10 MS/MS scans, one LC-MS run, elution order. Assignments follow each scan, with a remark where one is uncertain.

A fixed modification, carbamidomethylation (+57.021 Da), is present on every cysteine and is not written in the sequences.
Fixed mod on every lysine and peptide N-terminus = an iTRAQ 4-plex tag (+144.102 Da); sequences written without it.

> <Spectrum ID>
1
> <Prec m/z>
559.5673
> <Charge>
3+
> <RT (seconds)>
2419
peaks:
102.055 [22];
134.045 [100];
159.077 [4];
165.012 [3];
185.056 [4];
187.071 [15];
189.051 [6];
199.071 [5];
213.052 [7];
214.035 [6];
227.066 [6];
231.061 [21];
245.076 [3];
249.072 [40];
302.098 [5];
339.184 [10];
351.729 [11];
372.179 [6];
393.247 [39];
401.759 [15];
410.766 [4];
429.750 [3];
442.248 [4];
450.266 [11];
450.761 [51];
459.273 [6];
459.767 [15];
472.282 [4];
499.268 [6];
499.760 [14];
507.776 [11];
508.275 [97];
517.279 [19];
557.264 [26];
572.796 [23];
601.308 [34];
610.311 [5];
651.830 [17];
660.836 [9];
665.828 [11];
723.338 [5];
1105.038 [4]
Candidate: KRET(ph)DDEGEDD
Assignment confidence: 0.99
Modifications: phosphorylation on T4
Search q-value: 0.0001
Protein match: Acidic leucine-rich nuclear phosphoprotein 32 family member B (Anp32b, Q9EST5)
Protein positions: 262-272
Protein's organism: Mus musculus
Assignments:
102.055	Imm-E
134.045	y1
159.077	int(EG-CO)
187.071	int(EG)
227.066	int(DE-H2O)
231.061	y2-H2O
245.076	int(DE)
249.072	y2
302.098	int(DEG)
351.729	b3(2+)
393.247	b4-H3PO4(2+)
450.761	b5-H3PO4(2+)
508.275	b6-H3PO4(2+)
557.264	b6(2+)
572.796	b7-H3PO4(2+)
601.308	b8-H3PO4(2+)
665.828	b9-H3PO4(2+)
723.338	b10-H3PO4(2+)

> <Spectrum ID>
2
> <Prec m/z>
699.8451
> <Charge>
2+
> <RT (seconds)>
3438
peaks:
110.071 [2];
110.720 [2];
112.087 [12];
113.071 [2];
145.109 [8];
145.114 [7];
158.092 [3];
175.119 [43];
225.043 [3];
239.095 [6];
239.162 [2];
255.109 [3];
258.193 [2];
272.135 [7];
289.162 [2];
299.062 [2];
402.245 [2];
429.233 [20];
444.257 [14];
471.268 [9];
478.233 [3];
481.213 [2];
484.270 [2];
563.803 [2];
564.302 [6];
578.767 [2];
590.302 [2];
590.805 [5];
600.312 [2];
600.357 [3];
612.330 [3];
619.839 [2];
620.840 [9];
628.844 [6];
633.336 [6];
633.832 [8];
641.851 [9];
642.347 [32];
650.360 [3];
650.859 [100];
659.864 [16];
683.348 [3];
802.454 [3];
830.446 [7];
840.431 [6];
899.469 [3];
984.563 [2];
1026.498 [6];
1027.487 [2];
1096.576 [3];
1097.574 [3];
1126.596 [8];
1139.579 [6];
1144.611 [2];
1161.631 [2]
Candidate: LADRTES(ph)LNR
Assignment confidence: 0.99
Modifications: phosphorylation on S7
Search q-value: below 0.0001
Protein match: Lymphocyte-specific protein 1 (Lsp1, P19973)
Protein positions: 189-198
Protein's organism: Mus musculus
Assignments:
112.087	Imm-R-NH3
145.109	cleaved tag
158.092	y1-NH3
175.119	y1
258.193	b1
272.135	y2-NH3
289.162	y2
402.245	y3
429.233	y7-H3PO4(2+)
444.257	b3
471.268	y4-H3PO4
563.803	b9-H3PO4(2+)
600.312	y5-H3PO4
600.357	b4
650.859	parent-H3PO4(2+)
802.454	a6
830.446	b6
899.469	b7-H3PO4
1126.596	b9-H3PO4

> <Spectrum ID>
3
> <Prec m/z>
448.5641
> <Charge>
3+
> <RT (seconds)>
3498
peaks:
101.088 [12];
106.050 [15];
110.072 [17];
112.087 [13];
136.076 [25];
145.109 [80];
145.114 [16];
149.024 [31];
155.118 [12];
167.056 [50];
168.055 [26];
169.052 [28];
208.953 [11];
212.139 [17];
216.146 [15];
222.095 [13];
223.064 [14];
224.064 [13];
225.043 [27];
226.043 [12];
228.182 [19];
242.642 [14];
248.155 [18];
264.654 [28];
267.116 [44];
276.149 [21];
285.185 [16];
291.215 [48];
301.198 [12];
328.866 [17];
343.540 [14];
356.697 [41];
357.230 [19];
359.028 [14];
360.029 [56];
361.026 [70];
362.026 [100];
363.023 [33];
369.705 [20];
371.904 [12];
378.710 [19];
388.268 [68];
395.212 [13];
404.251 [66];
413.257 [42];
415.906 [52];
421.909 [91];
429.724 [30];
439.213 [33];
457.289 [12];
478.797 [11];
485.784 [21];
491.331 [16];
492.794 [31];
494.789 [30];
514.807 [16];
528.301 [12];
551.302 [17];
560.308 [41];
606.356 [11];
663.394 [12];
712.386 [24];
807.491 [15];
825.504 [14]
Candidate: MYPPRS(ph)PK
Assignment confidence: 0.99
Modifications: phosphorylation on S6
Protein match: Ataxin-2-like protein (Atxn2l, Q7TQH0)
Protein positions: 448-455
Protein's organism: Mus musculus
Assignments:
112.087	Imm-R-NH3
136.076	Imm-Y
145.109	cleaved tag
248.155	a1
276.149	b1
291.215	y1
388.268	y2
395.212	b5(2+)
404.251	y6-H3PO4(2+)
415.906	parent-H3PO4(3+)
429.724	b6-H3PO4(2+)
439.213	b2
457.289	y3-H3PO4
485.784	y7-H3PO4(2+)
807.491	y6-H3PO4

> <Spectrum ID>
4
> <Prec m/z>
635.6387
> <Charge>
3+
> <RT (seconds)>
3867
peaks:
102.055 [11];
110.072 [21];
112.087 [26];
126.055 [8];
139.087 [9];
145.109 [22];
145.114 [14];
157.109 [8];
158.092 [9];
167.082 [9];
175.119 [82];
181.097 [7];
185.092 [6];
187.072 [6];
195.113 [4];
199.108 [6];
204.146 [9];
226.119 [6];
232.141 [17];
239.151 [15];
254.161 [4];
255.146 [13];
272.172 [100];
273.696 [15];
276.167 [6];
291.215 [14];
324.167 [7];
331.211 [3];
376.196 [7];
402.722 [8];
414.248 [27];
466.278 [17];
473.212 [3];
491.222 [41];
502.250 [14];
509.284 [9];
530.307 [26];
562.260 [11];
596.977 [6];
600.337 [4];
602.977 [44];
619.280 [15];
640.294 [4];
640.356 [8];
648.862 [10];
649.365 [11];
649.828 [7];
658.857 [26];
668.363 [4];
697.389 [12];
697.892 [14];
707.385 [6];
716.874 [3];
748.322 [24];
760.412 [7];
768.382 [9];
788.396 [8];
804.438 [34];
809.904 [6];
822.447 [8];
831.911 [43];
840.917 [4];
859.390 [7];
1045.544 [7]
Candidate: SGSDAGEVRPPTPAS(ph)PR
Assignment confidence: 0.95
Modifications: phosphorylation on S15
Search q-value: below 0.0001
Protein match: Signal-induced proliferation-associated protein 1 (Sipa1, P46062)
Protein positions: 51-67
Protein's organism: Mus musculus
Assignments:
102.055	Imm-E
112.087	Imm-R-NH3
145.109	cleaved tag
157.109	y1-H2O
158.092	y1-NH3
175.119	y1
181.097	int(PT-H2O)
187.072	int(DA)
195.113	int(PP)
199.108	int(PT)
204.146	a1
232.141	b1
254.161	y2-H2O
255.146	y2-NH3
272.172	y2
376.196	b3
402.722	y8-H3PO4(2+)
473.212	b4-H2O
491.222	b4
502.250	b9(2+)
509.284	y5-H3PO4
530.307	y10-H3PO4(2+)
562.260	b5
602.977	parent-H3PO4(3+)
619.280	b6
649.828	b12(2+)
658.857	y13-H3PO4(2+)
707.385	y7-H3PO4
748.322	b7
768.382	b15-H3PO4(2+)
788.396	y16-H3PO4(2+)
804.438	y8-H3PO4

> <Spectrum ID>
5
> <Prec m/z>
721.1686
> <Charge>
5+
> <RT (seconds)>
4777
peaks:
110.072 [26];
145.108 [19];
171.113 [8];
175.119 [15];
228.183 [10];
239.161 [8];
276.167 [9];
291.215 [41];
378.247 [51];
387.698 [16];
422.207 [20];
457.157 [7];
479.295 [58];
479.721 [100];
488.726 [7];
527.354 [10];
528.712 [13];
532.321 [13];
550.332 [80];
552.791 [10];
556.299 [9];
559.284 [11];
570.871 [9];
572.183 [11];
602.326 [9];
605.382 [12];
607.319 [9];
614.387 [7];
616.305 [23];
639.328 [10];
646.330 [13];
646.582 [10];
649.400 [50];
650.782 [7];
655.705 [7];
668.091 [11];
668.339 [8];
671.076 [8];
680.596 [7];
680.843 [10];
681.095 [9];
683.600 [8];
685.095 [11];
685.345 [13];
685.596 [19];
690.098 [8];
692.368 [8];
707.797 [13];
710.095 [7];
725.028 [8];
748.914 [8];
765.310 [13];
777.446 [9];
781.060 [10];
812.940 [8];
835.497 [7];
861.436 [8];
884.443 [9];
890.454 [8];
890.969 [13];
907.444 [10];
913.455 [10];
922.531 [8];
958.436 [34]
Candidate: ESRQES(ph)DPEDDDVKKPALQSSVVATSK
Assignment confidence: 0.85
Close rivals: ES(ph)RQESDPEDDDVKKPALQSSVVATSK, 0.05
Same sequence; the site is what is uncertain.
Modifications: phosphorylation on S6
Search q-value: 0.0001
Protein match: Pinin (Pnn, O35691)
Protein positions: 95-121
Protein's organism: Mus musculus
Assignments (best match):
145.108	cleaved tag
171.113	int(VA)
291.215	y1
378.247	y2
387.698	b5(2+)
422.207	b6-H3PO4(2+)
457.157	int(DPED)
479.295	y3
479.721	b7-H3PO4(2+)
528.712	b7(2+)
532.321	y4-H2O
550.332	y4
572.183	int(PEDDD)
602.326	int(DDVK)
649.400	y5
707.797	b11-H3PO4(2+)
765.310	b12-H3PO4(2+)
835.497	y7
922.531	y8
958.436	b7-H3PO4

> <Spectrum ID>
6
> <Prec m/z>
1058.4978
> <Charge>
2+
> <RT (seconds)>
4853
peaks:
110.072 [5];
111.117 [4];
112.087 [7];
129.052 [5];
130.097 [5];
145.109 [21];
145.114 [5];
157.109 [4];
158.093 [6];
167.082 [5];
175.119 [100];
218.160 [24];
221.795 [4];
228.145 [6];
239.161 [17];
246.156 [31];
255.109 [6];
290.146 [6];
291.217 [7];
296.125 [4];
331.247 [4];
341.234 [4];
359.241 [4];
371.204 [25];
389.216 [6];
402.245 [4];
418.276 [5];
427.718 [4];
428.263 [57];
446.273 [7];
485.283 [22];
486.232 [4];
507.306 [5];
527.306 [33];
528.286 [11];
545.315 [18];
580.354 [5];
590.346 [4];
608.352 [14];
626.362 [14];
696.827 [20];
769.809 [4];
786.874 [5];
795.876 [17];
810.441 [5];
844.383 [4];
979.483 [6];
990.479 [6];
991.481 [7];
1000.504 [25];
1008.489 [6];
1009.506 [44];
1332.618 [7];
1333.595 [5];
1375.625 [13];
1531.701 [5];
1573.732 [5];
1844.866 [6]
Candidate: TLS(ph)PTPSAEGYQDVRDR
Assignment confidence: 0.80
Close rivals: TLSPT(ph)PSAEGYQDVRDR, 0.20
Same sequence; the site is what is uncertain.
Protein match: Actin-binding LIM protein 1 (Ablim1, Q8K4G5)
Protein positions: 473-489
Protein's organism: Mus musculus
Assignments (best match):
112.087	Imm-R-NH3
145.109	cleaved tag
157.109	y1-H2O
158.093	y1-NH3
175.119	y1
218.160	a1
246.156	b1
290.146	y2
331.247	a2
341.234	b2-H2O
359.241	b2
371.204	int(DVR)
428.263	b3-H3PO4
486.232	int(DVRD)
527.306	y4-H2O
528.286	y4-NH3
545.315	y4
626.362	b5-H3PO4
696.827	y12(2+)
786.874	y14-H2O(2+)
795.876	y14(2+)
810.441	b7-H3PO4
990.479	y8-H2O
991.481	y8-H2O M+1
1008.489	y8
1009.506	parent-H3PO4(2+)
1375.625	y12-NH3
1573.732	y14-NH3

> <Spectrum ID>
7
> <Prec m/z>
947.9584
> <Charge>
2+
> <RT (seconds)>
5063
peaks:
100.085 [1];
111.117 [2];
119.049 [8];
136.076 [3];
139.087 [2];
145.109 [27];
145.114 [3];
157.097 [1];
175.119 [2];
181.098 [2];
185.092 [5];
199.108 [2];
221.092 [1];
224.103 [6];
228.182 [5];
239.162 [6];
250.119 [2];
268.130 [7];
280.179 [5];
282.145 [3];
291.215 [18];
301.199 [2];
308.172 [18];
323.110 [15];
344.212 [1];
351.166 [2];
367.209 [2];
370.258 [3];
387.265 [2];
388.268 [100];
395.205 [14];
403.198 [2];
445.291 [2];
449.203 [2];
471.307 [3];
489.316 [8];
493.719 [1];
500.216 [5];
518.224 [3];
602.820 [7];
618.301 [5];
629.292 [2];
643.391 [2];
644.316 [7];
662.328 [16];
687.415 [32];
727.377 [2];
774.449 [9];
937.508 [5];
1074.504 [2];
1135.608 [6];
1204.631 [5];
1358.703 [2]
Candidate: YSPTS(ph)PTYSPTTPK
Assignment confidence: 0.98
Modifications: phosphorylation on S5
Protein match: DNA-directed RNA polymerase II subunit RPB1 (Polr2a, P08775)
Protein positions: 1874-1887
Protein's organism: Mus musculus
Assignments:
136.076	Imm-Y
145.109	cleaved tag
157.097	int(SP-CO)
181.098	int(PT-H2O)
185.092	int(SP)
199.108	int(PT)
280.179	a1
291.215	y1
308.172	b1
367.209	a2
370.258	y2-H2O
388.268	y2
395.205	b2
449.203	int(PTYS)
471.307	y3-H2O
489.316	y3
602.820	y10-H3PO4(2+)
662.328	b5-H3PO4
687.415	y5
774.449	y6
937.508	y7
1135.608	y9
1204.631	y10-H3PO4

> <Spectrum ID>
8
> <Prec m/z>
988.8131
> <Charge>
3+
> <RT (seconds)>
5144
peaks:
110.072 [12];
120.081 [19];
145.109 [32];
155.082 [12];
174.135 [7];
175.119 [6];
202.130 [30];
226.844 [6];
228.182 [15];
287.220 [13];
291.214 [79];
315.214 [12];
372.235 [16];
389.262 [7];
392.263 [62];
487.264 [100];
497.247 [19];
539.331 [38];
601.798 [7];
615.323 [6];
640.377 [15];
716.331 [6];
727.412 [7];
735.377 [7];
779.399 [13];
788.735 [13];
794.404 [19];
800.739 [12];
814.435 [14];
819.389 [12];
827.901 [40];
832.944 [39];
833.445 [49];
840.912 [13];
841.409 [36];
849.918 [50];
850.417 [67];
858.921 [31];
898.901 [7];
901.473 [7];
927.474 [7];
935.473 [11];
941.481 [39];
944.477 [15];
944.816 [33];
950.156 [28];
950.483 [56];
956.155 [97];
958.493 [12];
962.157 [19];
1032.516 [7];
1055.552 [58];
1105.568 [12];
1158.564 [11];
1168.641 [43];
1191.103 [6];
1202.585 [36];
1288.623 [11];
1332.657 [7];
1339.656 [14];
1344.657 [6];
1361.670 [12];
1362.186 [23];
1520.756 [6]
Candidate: GLGDQSSSRTS(ph)PGRADLPGSSSTFTK
Assignment confidence: 0.85
Close rivals: GLGDQS(ph)SSRTSPGRADLPGSSSTFTK, 0.10
Same sequence; the site is what is uncertain.
Modifications: phosphorylation on S11
Protein match: Sorbin and SH3 domain-containing protein 2 (Sorbs2, Q3UTJ2)
Protein positions: 348-373
Protein's organism: Mus musculus
Assignments (best match):
120.081	Imm-F
145.109	cleaved tag
155.082	int(PG)
174.135	a1
202.130	b1
287.220	a2
291.214	y1
315.214	b2
372.235	b3
392.263	y2
487.264	b4
497.247	int(PGRAD)
539.331	y3
601.798	b11-H3PO4(2+)
615.323	b5
640.377	y4
727.412	y5
814.435	y6
832.944	y15(2+)
833.445	y15(2+) M+1
849.918	b16-H3PO4(2+)
850.417	b16-H3PO4(2+) M+1
898.901	b16(2+)
901.473	y7
941.481	y8-NH3
956.155	parent-H3PO4(3+)
958.493	y8
1032.516	b9
1055.552	y9
1168.641	y10
1202.585	b11-H3PO4
1288.623	b25-H3PO4(2+)

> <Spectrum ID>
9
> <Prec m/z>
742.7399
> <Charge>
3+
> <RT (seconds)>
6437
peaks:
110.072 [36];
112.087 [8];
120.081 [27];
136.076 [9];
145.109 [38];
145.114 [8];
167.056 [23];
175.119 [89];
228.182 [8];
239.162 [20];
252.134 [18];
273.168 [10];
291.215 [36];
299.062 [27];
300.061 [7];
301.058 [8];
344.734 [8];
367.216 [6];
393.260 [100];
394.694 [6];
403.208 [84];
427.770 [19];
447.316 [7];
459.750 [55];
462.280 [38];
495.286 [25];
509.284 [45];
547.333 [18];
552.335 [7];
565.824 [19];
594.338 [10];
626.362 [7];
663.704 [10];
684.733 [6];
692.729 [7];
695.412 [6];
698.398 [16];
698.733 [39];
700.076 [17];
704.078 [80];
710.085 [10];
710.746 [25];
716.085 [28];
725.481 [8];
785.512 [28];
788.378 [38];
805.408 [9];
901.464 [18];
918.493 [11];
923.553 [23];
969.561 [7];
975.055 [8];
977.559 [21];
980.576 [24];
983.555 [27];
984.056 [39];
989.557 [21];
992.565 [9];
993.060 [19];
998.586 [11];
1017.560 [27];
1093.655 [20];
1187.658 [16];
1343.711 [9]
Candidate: QNFRDLVLGSS(ph)PQLKR
Assignment confidence: 0.98
Modifications: phosphorylation on S11
Protein match: Ankyrin repeat domain-containing protein SOWAHC (Sowahc, Q8C0J6)
Protein positions: 195-210
Protein's organism: Mus musculus
Assignments:
112.087	Imm-R-NH3
120.081	Imm-F
145.109	cleaved tag
175.119	y1
273.168	b1
344.734	y4(2+)
393.260	y5(2+)
394.694	b5-NH3(2+)
403.208	b5(2+)
427.770	y6-H3PO4(2+)
447.316	y2
459.750	b6(2+)
509.284	b7(2+)
565.824	b8(2+)
594.338	b9(2+)
710.085	parent-H3PO4(3+)
785.512	y5
788.378	b5-NH3
805.408	b5
901.464	b6-NH3
918.493	b6
977.559	b15-H3PO4(2+)
998.586	y8-H3PO4
1017.560	b7
1187.658	b9
1343.711	b11-H3PO4

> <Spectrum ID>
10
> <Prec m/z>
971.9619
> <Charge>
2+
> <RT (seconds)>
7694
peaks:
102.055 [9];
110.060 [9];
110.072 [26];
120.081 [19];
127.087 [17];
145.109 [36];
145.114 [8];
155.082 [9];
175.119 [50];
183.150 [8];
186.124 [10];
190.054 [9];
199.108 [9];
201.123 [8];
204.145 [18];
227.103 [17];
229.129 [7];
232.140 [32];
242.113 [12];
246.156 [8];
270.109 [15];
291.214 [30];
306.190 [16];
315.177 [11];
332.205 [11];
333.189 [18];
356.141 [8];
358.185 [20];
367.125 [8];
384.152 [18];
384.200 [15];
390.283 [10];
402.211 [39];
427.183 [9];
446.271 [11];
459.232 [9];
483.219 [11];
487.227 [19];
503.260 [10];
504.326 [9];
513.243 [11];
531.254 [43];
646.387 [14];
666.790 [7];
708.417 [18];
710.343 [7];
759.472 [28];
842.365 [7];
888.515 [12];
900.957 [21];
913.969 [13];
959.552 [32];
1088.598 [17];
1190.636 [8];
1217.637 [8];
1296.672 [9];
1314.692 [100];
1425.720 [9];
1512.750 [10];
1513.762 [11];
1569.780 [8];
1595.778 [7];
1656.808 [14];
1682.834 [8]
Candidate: STS(ph)EPEEAELSLSLAR
Assignment confidence: 0.99
Modifications: phosphorylation on S3
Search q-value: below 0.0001
Protein match: LysM and putative peptidoglycan-binding domain-containing protein 2 (Lysmd2, Q9D7V2)
Protein positions: 31-46
Protein's organism: Mus musculus
Assignments:
102.055	Imm-E
145.109	cleaved tag
175.119	y1
199.108	int(EP-CO)
201.123	int(LS)
204.145	a1
227.103	int(EP)
229.129	y2-NH3
232.140	b1
246.156	y2
315.177	b2-H2O
333.189	b2
402.211	b3-H3PO4
427.183	int(PEEA)
446.271	y4
531.254	b4-H3PO4
646.387	y6
759.472	y7
888.515	y8
959.552	y9
1088.598	y10
1217.637	y11
1296.672	y12-H2O
1314.692	y12
1425.720	y13-H2O
1512.750	y14-H3PO4
1513.762	y14-H3PO4 M+1

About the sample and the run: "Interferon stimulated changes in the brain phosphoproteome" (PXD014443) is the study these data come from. The sample analysed here came from Mus musculus. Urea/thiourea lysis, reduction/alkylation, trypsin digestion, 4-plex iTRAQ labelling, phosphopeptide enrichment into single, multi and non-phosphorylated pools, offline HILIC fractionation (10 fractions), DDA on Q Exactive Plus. Proteins were proteolysed with trypsin.